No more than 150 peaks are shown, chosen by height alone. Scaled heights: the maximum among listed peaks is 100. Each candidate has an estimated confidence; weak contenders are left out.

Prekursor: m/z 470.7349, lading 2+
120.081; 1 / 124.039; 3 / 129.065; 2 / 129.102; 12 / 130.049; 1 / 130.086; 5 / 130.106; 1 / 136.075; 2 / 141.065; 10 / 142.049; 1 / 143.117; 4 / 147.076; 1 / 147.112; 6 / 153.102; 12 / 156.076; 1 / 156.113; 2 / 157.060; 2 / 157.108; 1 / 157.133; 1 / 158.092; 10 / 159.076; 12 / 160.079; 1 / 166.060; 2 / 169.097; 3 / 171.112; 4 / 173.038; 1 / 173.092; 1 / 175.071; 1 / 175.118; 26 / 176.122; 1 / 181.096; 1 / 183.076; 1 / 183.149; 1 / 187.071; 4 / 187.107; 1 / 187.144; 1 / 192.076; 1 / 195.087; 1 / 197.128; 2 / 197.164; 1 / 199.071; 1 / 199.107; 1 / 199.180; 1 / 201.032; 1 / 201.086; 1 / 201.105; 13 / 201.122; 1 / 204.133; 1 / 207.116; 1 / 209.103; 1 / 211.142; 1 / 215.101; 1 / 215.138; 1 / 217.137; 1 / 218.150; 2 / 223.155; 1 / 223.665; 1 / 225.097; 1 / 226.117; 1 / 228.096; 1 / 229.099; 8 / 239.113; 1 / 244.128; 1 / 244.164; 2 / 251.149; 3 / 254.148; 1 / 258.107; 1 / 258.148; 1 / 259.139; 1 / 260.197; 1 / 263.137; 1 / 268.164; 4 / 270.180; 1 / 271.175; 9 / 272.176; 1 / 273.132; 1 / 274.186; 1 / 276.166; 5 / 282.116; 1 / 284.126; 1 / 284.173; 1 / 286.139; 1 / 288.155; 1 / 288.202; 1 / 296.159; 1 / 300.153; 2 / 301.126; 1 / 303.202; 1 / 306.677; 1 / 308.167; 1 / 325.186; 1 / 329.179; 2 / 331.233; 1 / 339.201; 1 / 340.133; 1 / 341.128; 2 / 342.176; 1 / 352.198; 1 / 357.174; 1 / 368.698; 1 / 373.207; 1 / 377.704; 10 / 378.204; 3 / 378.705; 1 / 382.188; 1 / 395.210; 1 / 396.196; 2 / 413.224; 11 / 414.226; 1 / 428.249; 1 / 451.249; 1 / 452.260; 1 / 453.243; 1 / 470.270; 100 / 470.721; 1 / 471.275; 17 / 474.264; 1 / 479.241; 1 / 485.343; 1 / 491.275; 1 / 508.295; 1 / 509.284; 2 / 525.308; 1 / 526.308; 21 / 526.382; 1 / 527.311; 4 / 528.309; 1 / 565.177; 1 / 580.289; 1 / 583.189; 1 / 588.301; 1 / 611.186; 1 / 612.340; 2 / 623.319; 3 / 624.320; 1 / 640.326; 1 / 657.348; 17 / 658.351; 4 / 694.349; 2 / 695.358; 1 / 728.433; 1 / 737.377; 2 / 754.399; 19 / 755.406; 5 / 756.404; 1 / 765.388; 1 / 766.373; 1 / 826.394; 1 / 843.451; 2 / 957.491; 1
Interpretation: GEPMLHTR (prob. 0.99)
Modifications: none
Chemical formula: C39H65N13O12S
Calculated mass: 939.4596 Da
Precursor error: -4.7 ppm
Intensity explained: 41%
Bonds covered: 6 of 7
Source protein: RNA polymerase II subunit A C-terminal domain phosphatase (Ctdp1, Q7TSG2)
Species: Mus musculus
Precursor neutral mass: 939.455 Da
Peak assignments:
157.108,y1-H2O
158.092,y1-NH3
159.076,a2
160.079,a2 isotope
175.118,y1
176.122,y1 isotope
187.071,b2
201.105,internal PM-CO
223.155,internal LH-CO
229.099,internal PM
239.113,internal HT
251.149,internal LH
259.139,y2-NH3
276.166,y2
284.126,b3
329.179,y5++
352.198,internal LHT
368.698,y6-H2O++
377.704,y6++
378.204,y6++ isotope
378.705,y6++ 2nd isotope
382.188,internal MLH
395.210,y3-H2O
396.196,y3-NH3
413.224,y3
414.226,y3 isotope
479.241,internal PMLH
508.295,y4-H2O
509.284,y4-NH3
526.308,y4
527.311,y4 isotope
528.309,y4 2nd isotope
580.289,internal PMLHT
640.326,y5-NH3
657.348,y5
658.351,y5 isotope
737.377,y6-NH3
754.399,y6
755.406,y6 isotope
756.404,y6 2nd isotope

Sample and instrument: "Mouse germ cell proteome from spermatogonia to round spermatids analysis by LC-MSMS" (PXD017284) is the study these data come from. Derived from Mus musculus. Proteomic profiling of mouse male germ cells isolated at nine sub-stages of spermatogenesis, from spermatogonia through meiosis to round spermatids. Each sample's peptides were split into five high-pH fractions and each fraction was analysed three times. Lysis in urea/thiourea/SDS buffer, DTT reduction, IAM alkylation, trypsin digestion; high-pH reversed-phase fractionation into five fractions; Ultimate 3000 nanoLC with Q Exactive HF data-dependent MS/MS. Sample conditions: material: male germ cells; fraction: fraction 1. The enzyme used for digestion was trypsin. Instrument = Q Exactive HF; fragmentation = HCD.